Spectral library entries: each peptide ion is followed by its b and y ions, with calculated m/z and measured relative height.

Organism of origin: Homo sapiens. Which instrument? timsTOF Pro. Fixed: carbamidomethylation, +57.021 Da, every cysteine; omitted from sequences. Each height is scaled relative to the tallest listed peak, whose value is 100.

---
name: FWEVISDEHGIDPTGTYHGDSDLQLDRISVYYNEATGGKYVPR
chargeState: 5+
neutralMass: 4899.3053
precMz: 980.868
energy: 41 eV
mz_values: [334.155,439.248,463.198,534.303,562.266,662.398,675.350,776.441,877.489]
intensity_values: [21.0,100.0,96.0,21.0,57.0,23.0,84.0,11.0,87.0]
ion: ["b2","y8++","b3","y4","b4","y5","b5","y7","y8"]

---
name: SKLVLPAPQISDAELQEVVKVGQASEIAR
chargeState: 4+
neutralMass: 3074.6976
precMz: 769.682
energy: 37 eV
mz_values: [355.234,403.760,428.287,467.790,524.332,541.371,575.315,638.424,646.352,660.880,693.391,709.461,757.420,774.410,806.513,813.962,831.432,878.484,914.002,930.500,934.572,960.028,971.516,1015.032,1047.656,1058.595,1071.574,1157.664,1219.648,1251.202,1268.174,1385.775]
intensity_values: [88.2,8.8,99.0,75.5,100.0,42.2,68.6,93.1,68.6,52.0,46.1,85.3,68.6,56.9,35.3,63.7,76.5,82.4,84.3,54.9,43.1,87.3,87.3,63.7,50.0,64.7,93.1,77.4,8.8,8.8,64.7,42.2]
ion: ["b7++","b8++","b4","b9++","b10++","b5","y5","b6","y6","b13++","y13++","b7","y14++","y7","b8","y15++","y8","y16++","y17++","y9","b9","b18++","y18++","y19++","b10","y10","y20++","y11","y23++","b24++","y24++","y13"]

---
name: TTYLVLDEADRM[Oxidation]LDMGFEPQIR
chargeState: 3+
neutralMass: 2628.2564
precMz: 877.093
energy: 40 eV
mz_values: [366.166,479.250,513.314,578.318,639.322,642.357,712.840,806.429,812.385,846.447,969.938,977.487,994.461,1026.480,1076.014,1092.514,1132.556,1214.088,1277.637]
intensity_values: [63.2,33.3,23.6,54.6,45.4,37.4,27.0,29.3,89.1,100.0,39.1,25.9,29.3,37.4,47.7,25.3,67.2,35.1,39.6]
ion: ["b3","b4","y4","b5","b11++","y5","b12++","b7","y13++","y7","y16++","y8","b17++","y17++","y18++","y9","y19++","y20++","b11"]

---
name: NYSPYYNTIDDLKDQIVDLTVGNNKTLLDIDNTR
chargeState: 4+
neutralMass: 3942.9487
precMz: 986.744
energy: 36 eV
mz_values: [278.114,390.210,618.321,788.325,851.883,1001.034,1021.989,1060.563,1179.119,1236.102,1346.554,1471.277]
intensity_values: [63.4,69.9,88.2,46.2,100.0,9.7,73.1,63.4,93.6,22.6,41.9,61.3]
ion: ["b2","y3","y5","b6","b14++","y18++","b17++","y9","y21++","b21++","b11","y26++"]

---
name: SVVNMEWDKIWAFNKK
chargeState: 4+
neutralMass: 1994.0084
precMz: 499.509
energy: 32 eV
mz_values: [275.208,389.251,531.260,536.319,607.356,793.436,906.520,1034.615,1335.721]
intensity_values: [81.5,85.9,82.6,46.7,65.2,85.9,100.0,94.6,78.3]
ion: ["y2","y3","b5","y4","y5","y6","y7","y8","y10"]

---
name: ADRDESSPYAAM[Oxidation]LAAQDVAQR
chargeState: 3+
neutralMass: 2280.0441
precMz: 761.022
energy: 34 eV
mz_values: [374.215,429.683,473.283,486.267,511.215,546.733,582.252,587.242,588.310,630.822,655.770,674.274,712.312,716.369,747.830,761.306,787.406,858.443,904.891,971.527,1021.422,1053.974,1092.459,1118.562,1163.496,1189.599,1260.636,1310.532]
intensity_values: [34.8,42.4,40.8,65.8,47.8,59.8,100.0,39.7,23.4,47.3,69.6,64.1,45.7,45.7,36.4,46.2,67.9,100.0,38.0,32.1,20.1,13.6,43.5,25.0,48.9,10.3,54.9,17.4]
ion: ["y3","b8++","y4","y9++","b9++","b10++","b11++","b5","y5","y12++","b12++","b6","b13++","y6","b14++","b7","y7","y8","b17++","y9","b9","b20++","b10","y10","b11","y11","y12","b12"]